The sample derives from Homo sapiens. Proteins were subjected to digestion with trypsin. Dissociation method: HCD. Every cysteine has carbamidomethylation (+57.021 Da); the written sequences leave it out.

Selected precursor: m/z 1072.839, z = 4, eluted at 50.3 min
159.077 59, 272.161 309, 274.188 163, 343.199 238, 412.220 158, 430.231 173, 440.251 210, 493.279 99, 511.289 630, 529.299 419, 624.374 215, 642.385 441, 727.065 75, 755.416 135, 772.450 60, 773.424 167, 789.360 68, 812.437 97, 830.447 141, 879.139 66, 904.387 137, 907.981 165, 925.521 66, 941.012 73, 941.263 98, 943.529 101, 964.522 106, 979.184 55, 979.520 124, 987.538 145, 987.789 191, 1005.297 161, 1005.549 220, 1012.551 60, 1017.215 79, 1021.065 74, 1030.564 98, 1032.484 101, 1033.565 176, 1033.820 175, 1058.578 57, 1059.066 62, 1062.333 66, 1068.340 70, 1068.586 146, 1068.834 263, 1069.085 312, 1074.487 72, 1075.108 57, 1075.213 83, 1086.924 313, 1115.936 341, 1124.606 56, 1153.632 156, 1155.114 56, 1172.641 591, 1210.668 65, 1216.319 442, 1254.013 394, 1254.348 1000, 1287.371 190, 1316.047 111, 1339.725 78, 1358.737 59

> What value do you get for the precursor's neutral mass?
4287.327 Da, calculated as (m/z − 1.00728) × 4.

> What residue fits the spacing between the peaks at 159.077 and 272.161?
Gap 113.084: leucine or isoleucine (L/I), residue mass 113.084.

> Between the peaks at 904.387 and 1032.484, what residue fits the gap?
The residue mass of lysine (K) is 128.095, which matches the gap of 128.097.

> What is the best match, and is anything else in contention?
SALASVIMGLSPILGKDNTIEHLLPLFLAQLKDECPEVR
ID confidence: 99%
Not ruled out: none in contention

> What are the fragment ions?
y2 +VR 274.188
y6 789.360
y7 +D 904.387
y8 +K 1032.484
y15^2+ 907.981
y16^2+ +L 964.522
y17^2+ +L 1021.065
y20^2+ +IEH 1210.668
y22^3+ +NT 879.139
y25^3+ +GKD 979.184
y28^3+ +PIL 1086.924
y29^3+ +S 1115.936
y30^3+ +L 1153.632
y31^3+ +G 1172.641
y32^3+ +M 1216.319
y33^3+ +I 1254.013
y35^3+ +SV 1316.047
y36^3+ +A 1339.725
b2 +SA 159.077
b3 +L 272.161
b4 +A 343.199
b5 +S 430.231
b6 +V 529.299
b7 +I 642.385
b8 +M 773.424
b9 +G 830.447
b10 +L 943.529
b11 +S 1030.564
b22^2+ 1124.606
b5-H2O 412.220
b6-H2O 511.289
b7-H2O 624.374
b8-H2O 755.416
b9-H2O 812.437
b10-H2O 925.521
b11-H2O 1012.551
precursor-H2O^4+ 1068.340
precursor-NH3^4+ 1068.586
internal IEHL 493.279
y25^3+ M+1 979.520
precursor-NH3^4+ M+1 1068.834
precursor-NH3^4+ M+2 1069.085
y33^3+ M+1 1254.348